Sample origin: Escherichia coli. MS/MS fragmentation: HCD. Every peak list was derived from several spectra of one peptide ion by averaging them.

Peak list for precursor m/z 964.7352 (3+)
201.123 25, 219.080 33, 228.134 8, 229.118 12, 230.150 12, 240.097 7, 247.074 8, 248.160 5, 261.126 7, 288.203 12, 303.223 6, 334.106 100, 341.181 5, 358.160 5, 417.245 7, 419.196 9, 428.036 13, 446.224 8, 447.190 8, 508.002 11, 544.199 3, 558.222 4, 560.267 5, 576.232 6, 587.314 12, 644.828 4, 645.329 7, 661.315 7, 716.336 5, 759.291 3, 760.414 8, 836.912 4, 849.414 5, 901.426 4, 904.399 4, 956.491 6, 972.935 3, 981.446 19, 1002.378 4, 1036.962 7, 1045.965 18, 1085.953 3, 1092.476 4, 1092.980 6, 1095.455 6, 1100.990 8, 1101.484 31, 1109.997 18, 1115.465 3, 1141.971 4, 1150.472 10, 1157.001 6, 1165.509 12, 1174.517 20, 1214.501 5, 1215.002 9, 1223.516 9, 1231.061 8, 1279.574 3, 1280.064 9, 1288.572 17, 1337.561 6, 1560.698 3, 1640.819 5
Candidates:
  SMDLEQEC[+57.0215]EQLREELNETNS[+79.9663]ETK: likely
  SMDLEQEC[+57.0215]EQLREELNETNSET[+79.9663]K: long shot
Localization is not certain.
From protein: DNA-directed RNA polymerase subunit beta' (rpoC, P0A8T7)
Protein positions: 191-213
Taxon: Escherichia coli
Ions assigned, taking the likeliest candidate: 248.160 -> y2, 544.199 -> y4, 759.291 -> y6, 1002.378 -> y8, 1115.465 -> y9, 1223.516 -> y19++, 1337.561 -> y21++, 219.080 -> b2, 334.106 -> b3, 447.190 -> b4, 576.232 -> b5, 230.150 -> y2-H2O, 446.224 -> y4-H3PO4, 560.267 -> y5-H3PO4, 661.315 -> y6-H3PO4, 904.399 -> y8-H3PO4, 716.336 -> y12-H3PO4++, 836.912 -> y14-H3PO4++, 901.426 -> y15-H3PO4++, 981.446 -> y16-H3PO4++, 1045.965 -> y17-H3PO4++, 1085.953 -> y17-H2O++, 1109.997 -> y18-H3PO4++, 1150.472 -> y18-NH3++, 1174.517 -> y19-H3PO4++, 1214.501 -> y19-H2O++, 1215.002 -> y19-NH3++, 1231.061 -> y20-H3PO4++, 1288.572 -> y21-H3PO4++, 419.196 -> a4, 201.123 -> DL-CO internal, 228.134 -> LN internal, 229.118 -> DL internal, 247.074 -> MD internal, 358.160 -> DLE internal